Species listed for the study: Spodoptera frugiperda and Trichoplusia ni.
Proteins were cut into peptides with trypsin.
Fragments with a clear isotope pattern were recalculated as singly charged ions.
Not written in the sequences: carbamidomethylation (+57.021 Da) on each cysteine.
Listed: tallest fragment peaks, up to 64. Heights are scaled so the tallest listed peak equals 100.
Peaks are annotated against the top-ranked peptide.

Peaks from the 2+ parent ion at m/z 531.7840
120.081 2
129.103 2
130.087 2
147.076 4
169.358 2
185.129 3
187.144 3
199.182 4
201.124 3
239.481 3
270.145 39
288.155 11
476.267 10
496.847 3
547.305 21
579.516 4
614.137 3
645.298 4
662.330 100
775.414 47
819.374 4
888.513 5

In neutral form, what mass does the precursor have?
1061.553 Da, where the mass equals 2 times (m/z − 1.00728).

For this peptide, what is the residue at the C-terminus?
That is arginine (R).

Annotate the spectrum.
a2 147.076 | int AL 185.129 | int SL 201.124 | b3-H2O 270.145 | b3 288.155 | y4 476.267 | y5 547.305 | y6-NH3 645.298 | y6 662.330 | y7 775.414

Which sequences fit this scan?
SSLLN[+0.9840]ALMGR (0.99)